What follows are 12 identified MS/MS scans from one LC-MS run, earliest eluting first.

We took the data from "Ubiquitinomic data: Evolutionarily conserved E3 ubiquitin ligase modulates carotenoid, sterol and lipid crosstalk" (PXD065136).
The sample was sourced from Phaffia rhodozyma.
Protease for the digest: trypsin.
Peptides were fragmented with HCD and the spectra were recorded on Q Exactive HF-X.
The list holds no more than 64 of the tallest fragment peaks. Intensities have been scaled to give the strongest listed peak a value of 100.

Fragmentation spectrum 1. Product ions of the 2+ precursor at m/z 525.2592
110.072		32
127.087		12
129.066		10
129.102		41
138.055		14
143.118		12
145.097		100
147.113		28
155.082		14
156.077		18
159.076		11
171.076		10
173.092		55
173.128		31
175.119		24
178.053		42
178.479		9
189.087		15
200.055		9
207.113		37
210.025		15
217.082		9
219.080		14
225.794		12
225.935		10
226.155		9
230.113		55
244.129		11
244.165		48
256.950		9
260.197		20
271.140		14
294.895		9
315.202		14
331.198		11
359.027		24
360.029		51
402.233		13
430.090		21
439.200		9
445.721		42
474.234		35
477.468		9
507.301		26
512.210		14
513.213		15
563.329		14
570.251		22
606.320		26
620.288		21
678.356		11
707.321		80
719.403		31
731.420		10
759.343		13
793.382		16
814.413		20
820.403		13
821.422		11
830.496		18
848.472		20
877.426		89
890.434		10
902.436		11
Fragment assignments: {"y1": 147.113, "y2": 244.165, "y3": 331.198, "y6": 620.288, "y7": 707.321, "y8": 820.403, "y9": 877.426, "b2": 173.092, "b3": 230.113, "y1-H2O": 129.102, "y2-H2O": 226.155, "b2-H2O": 155.082, "a2": 145.097}
Candidates:
  TAGLSSSDSPK, probability 99%
Precursor error: +0.2 ppm | Backbone bonds with an ion: 7 of 10

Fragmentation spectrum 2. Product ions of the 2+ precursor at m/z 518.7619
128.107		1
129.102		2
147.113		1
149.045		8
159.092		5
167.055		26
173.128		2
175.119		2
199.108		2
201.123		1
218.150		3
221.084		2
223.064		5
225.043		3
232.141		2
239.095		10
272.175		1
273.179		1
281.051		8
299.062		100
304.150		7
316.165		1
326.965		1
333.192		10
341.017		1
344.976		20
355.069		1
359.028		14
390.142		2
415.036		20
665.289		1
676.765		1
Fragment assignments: {"y1": 175.119, "y2": 232.141}
Candidates:
  YRDQLEGR, probability 90%
Precursor error: -0.5 ppm | Backbone bonds with an ion: 2 of 7

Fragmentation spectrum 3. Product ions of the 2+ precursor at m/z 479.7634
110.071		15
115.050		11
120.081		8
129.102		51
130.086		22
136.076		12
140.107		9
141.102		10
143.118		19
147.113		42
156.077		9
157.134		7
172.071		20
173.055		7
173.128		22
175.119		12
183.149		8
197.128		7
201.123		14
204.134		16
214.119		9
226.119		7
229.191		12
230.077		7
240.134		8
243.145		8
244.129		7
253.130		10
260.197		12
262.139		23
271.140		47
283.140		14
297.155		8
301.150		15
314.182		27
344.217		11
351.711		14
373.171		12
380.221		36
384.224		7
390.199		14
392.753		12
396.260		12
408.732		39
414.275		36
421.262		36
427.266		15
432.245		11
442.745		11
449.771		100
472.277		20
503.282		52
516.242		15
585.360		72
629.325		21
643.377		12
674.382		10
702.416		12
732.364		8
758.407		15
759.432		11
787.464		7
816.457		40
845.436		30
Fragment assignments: {"y1": 147.113, "y2": 204.134, "y4": 414.275, "y6": 643.377, "y7": 758.407, "y8": 845.436, "b2": 201.123, "y1-H2O": 129.102, "y1-NH3": 130.086, "y4-H2O": 396.260, "a2": 173.128}
Candidates:
  LSDTQPLGK, probability 99%
Precursor error: -0.9 ppm | Backbone bonds with an ion: 6 of 8

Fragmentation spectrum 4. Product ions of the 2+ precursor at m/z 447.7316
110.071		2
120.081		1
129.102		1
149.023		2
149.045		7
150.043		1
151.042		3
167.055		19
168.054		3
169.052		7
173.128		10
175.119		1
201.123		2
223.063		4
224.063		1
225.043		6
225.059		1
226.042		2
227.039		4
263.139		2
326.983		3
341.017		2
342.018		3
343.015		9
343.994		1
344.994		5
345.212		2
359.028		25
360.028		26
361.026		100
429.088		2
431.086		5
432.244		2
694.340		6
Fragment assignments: {"y3": 345.212, "y4": 432.244, "y6": 694.340, "b2": 201.123, "y1-H2O": 129.102, "a2": 173.128, "immonium F": 120.081}
Candidates:
  TVFDSPTK, probability 90%
Precursor error: -0.9 ppm | Backbone bonds with an ion: 3 of 7

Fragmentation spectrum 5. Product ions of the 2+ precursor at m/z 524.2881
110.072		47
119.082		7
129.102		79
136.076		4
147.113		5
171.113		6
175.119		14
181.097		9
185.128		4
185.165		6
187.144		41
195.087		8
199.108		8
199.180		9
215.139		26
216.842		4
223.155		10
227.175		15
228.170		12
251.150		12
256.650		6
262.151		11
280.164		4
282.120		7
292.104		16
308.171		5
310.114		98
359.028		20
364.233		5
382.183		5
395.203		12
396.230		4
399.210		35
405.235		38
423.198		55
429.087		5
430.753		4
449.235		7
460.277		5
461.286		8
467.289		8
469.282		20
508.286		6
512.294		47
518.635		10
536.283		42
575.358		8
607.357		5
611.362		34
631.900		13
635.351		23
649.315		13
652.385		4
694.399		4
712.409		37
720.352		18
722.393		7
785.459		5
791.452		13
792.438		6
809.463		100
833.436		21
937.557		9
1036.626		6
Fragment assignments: {"y1": 147.113, "y5": 449.235, "y7": 649.315, "y8": 720.352, "y9": 833.436, "b2": 215.139, "y1-H2O": 129.102, "a2": 187.144}
Candidates:
  TLLAAETGSGK, probability 90%
Precursor error: +0.8 ppm | Backbone bonds with an ion: 5 of 10

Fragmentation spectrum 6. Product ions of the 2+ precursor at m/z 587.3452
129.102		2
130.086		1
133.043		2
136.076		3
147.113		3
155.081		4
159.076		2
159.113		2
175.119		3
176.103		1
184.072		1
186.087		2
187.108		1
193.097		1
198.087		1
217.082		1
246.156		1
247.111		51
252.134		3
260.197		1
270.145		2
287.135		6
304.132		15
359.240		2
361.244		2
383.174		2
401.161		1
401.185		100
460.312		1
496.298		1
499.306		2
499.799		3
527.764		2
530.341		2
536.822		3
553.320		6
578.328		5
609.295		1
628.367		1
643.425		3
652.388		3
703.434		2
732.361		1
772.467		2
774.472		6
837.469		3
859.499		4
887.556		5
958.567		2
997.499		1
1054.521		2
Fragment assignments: {"y1": 147.113, "y2": 260.197, "y3": 361.244, "y4": 460.312, "y6": 703.434, "y7": 774.472, "y8": 887.556, "y10^2": 536.822, "b2": 159.076, "b3": 287.135, "y1-H2O": 129.102, "y1-NH3": 130.086, "y9-H2O^2": 499.306, "y9-NH3^2": 499.799}
Candidates:
  TGQLADKVTLK, probability 90%
Precursor error: -0.5 ppm | Backbone bonds with an ion: 9 of 10

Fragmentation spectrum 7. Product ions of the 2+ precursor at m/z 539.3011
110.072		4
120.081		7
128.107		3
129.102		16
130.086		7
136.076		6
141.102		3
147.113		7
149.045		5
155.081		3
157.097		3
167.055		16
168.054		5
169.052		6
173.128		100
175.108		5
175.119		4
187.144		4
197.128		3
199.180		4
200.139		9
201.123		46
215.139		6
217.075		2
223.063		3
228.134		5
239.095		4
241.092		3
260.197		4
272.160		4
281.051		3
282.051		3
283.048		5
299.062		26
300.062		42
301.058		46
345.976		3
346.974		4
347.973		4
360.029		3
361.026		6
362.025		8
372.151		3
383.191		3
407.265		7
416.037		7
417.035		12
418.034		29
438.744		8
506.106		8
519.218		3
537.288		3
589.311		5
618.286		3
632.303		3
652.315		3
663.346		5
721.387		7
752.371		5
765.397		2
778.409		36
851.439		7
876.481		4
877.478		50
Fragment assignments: {"y1": 147.113, "y2": 260.197, "y3": 407.265, "y6": 721.387, "y7": 778.409, "y8": 877.478, "b2": 201.123, "y1-H2O": 129.102, "y1-NH3": 130.086, "a2": 173.128, "int VG": 157.097, "int GGQE": 372.151, "immonium F": 120.081}
Candidates:
  TVVGGQEFLK, probability 99%
Precursor error: +1.0 ppm | Backbone bonds with an ion: 6 of 9

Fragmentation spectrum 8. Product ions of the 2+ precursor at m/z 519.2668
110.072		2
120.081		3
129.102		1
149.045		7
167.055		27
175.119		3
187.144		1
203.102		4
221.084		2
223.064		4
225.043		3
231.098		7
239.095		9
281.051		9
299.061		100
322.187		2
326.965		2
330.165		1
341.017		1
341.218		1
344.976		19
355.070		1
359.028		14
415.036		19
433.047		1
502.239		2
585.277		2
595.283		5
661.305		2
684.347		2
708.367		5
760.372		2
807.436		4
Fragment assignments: {"y1": 175.119, "y2": 322.187, "y5": 595.283, "y6": 708.367, "y7": 807.436, "b2": 231.098, "b3": 330.165, "a2": 203.102, "immonium F": 120.081}
Candidates:
  TEVLGESFR, probability 90%
Precursor error: +0.1 ppm | Backbone bonds with an ion: 5 of 8

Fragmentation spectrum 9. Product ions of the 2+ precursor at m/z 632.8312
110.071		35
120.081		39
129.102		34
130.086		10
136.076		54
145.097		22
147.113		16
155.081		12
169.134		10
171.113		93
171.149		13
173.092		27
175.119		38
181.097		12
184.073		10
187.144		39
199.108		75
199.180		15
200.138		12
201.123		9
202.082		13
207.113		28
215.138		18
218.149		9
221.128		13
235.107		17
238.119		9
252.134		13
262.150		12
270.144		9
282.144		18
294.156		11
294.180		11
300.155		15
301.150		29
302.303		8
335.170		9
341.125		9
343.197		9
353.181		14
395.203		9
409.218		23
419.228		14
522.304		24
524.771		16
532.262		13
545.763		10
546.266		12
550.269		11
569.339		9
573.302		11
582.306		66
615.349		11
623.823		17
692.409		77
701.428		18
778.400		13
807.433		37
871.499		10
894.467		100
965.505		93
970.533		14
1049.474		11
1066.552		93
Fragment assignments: {"y1": 175.119, "y2": 262.150, "y3": 409.218, "y4": 522.304, "y6": 692.409, "y7": 807.433, "y8": 894.467, "y9": 965.505, "y10": 1066.552, "y11^2": 582.306, "b2": 199.108, "b3": 300.155, "y10-H2O^2": 524.771, "y11-H2O^2": 573.302, "b2-H2O": 181.097, "b3-H2O": 282.144, "b4-H2O": 353.181, "a2": 171.113, "prec-H2O^2": 623.823, "int TA-CO": 145.097, "int TA-H2O": 155.081, "int TA": 173.092, "int FS-CO": 207.113, "int FS": 235.107, "int PTA-H2O": 252.134, "int PTA": 270.144, "immonium F": 120.081}
Candidates:
  TPTASDGLLFSR, probability 99%
Precursor error: +1.5 ppm | Backbone bonds with an ion: 10 of 11

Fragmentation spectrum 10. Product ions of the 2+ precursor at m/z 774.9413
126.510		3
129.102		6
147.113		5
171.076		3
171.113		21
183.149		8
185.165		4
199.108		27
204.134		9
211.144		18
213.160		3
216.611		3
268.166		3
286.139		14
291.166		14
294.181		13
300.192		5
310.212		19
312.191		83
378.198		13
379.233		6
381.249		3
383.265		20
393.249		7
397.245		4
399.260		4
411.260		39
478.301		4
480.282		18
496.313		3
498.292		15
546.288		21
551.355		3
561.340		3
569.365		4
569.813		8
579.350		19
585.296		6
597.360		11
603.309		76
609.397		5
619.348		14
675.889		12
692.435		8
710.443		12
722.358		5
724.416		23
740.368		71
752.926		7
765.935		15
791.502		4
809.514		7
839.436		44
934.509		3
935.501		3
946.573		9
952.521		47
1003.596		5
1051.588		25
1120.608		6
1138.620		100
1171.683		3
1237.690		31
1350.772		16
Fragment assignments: {"y1": 147.113, "y2": 204.134, "y3": 291.166, "y4": 378.198, "y6": 546.288, "y7": 603.309, "y8": 740.368, "y9": 839.436, "y10": 952.521, "y11": 1051.588, "y12": 1138.620, "y12^2": 569.813, "y13": 1237.690, "y13^2": 619.348, "y14": 1350.772, "y14^2": 675.889, "y15^2": 724.416, "b2": 199.108, "b3": 312.191, "b4": 411.260, "b5": 498.292, "b6": 597.360, "b7": 710.443, "b8": 809.514, "b9": 946.573, "b10": 1003.596, "b12": 1171.683, "y1-H2O": 129.102, "y7-H2O": 585.296, "y8-H2O": 722.358, "y10-H2O": 934.509, "y10-NH3": 935.501, "y12-H2O": 1120.608, "b3-H2O": 294.181, "b4-H2O": 393.249, "b5-H2O": 480.282, "b6-H2O": 579.350, "b7-H2O": 692.435, "b8-H2O": 791.502, "a2": 171.113, "a4": 383.265, "a6": 569.365, "prec-H2O^2": 765.935, "int PL-CO": 183.149, "int LV-CO": 185.165, "int PL": 211.144, "int LV": 213.160, "int LVS": 300.192, "int PLV": 310.212, "int PLVS": 397.245, "int LVSV": 399.260, "int PLVSV": 496.313, "int PLVSVL": 609.397}
Candidates:
  TPLVSVLVHGPASSGK, probability 99%
Precursor error: +0.6 ppm | Backbone bonds with an ion: 14 of 15

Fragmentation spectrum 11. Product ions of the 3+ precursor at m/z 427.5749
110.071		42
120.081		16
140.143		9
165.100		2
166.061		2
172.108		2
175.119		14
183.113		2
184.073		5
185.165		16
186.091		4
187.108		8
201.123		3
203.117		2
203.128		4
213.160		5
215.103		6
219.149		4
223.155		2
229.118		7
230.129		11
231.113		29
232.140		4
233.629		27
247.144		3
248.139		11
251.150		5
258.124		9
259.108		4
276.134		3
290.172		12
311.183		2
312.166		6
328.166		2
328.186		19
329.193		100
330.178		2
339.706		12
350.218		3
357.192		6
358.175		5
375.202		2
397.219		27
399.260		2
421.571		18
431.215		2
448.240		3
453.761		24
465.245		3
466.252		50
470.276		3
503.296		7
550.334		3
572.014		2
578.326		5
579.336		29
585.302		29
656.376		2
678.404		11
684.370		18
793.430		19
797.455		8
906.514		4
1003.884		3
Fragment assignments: {"y1": 175.119, "y2": 232.140, "y3": 329.193, "y3^2": 165.100, "y4": 466.252, "y4^2": 233.629, "y5": 579.336, "y5^2": 290.172, "y6": 678.404, "y6^2": 339.706, "y7": 793.430, "y7^2": 397.219, "y8": 906.514, "y8^2": 453.761, "y9^2": 503.296, "b2": 276.134, "b3": 375.202, "y3-H2O": 311.183, "y3-NH3": 312.166, "y4-H2O": 448.240, "b2-H2O": 258.124, "b2-NH3": 259.108, "b3-H2O": 357.192, "b3-NH3": 358.175, "b4-H2O": 470.276, "b5-H2O": 585.302, "b6-H2O": 684.370, "b7-H2O": 797.455, "a2": 248.139, "prec-H2O^3": 421.571, "int VL-CO": 185.165, "int DV-CO": 187.108, "int LD-CO": 201.123, "int VL": 213.160, "int DV": 215.103, "int FV-CO": 219.149, "int LH-CO": 223.155, "int LD": 229.118, "int FV": 247.144, "int LH": 251.150, "int VLD": 328.186, "int VLH": 350.218, "int DVLH": 465.245, "immonium H": 110.071, "immonium F": 120.081}
Candidates:
  QFVLDVLHPGR, probability 99%
Precursor error: -0.7 ppm | Backbone bonds with an ion: 9 of 10

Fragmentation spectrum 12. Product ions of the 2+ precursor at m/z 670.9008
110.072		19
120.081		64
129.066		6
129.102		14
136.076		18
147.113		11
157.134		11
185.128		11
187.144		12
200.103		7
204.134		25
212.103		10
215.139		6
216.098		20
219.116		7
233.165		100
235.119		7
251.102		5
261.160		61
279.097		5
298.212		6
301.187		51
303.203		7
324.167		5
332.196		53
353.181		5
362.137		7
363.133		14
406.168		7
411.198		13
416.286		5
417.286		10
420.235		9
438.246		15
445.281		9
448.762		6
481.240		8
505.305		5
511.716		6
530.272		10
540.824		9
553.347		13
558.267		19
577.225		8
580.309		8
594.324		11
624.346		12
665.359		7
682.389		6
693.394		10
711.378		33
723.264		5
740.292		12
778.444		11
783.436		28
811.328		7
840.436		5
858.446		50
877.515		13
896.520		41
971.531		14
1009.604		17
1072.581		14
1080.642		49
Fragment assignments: {"y1": 147.113, "y2": 204.134, "y3": 303.203, "y4": 416.286, "y5": 553.347, "y6": 682.389, "y7": 783.436, "y8": 896.520, "y8^2": 448.762, "y9": 1009.604, "y9^2": 505.305, "y10": 1080.642, "y10^2": 540.824, "b2": 261.160, "b3": 332.196, "b4": 445.281, "y1-H2O": 129.102, "y6-NH3": 665.359, "a2": 233.165, "a4": 417.286, "int IA-CO": 157.134, "int IA": 185.128, "int LT-CO": 187.144, "int LT": 215.139, "int IAI": 298.212, "int LTEH": 481.240, "immonium H": 110.072, "immonium F": 120.081}
Candidates:
  FIAILTEHLVGK, probability 99%
Precursor error: +0.5 ppm | Backbone bonds with an ion: 10 of 11
Probably mixed in: TNM[Oxidation]VDYAQTLFSSVHPGK, charge 3, m/z 670.99; its peaks: b2 216.098, y3 301.187, b3 363.133, y4 438.246, b5 577.225, y6 624.346, y7 711.378, b6 740.292, b7 811.328, y8 858.446, y9 971.531, y10 1072.581